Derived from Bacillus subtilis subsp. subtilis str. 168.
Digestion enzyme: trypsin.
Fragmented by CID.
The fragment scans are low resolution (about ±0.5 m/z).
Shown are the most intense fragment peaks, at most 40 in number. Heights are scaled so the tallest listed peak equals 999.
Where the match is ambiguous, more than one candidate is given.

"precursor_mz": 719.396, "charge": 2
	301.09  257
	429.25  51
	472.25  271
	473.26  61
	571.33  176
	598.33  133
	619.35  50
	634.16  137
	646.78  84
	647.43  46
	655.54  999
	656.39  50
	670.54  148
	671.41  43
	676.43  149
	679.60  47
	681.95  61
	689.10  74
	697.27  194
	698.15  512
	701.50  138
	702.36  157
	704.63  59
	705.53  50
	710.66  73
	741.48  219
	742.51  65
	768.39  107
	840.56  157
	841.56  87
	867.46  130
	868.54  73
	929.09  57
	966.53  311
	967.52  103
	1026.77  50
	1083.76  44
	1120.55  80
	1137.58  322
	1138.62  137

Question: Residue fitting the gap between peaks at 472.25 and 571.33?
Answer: With a residue mass of 99.07, valine (V) matches the gap of 99.08.

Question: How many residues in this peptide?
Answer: 14 residues in total.

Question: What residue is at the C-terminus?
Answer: K, that is, lysine.

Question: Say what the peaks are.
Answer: 301.09 (y3) | 472.25 (y4) | 571.33 (y5) | 670.54 (y6) | 741.48 (y7) | 840.56 (y8) | 1026.77 (y9) | 1083.76 (y10) | 655.54 (y12^2+) | 598.33 (b6) | 697.27 (b7) | 768.39 (b8) | 867.46 (b9) | 966.53 (b10) | 1137.58 (b11) | 681.95 (y13-18^2+) | 1120.55 (b11-17) | 473.26 (y4 iso1) | 671.41 (y6 iso1) | 742.51 (y7 iso1) | 841.56 (y8 iso1) | 868.54 (b9 iso1) | 967.52 (b10 iso1) | 1138.62 (b11 iso1)

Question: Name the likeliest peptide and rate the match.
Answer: GAPEGWVAVVK[Carbamyl]PGK
Est. probability: 0.90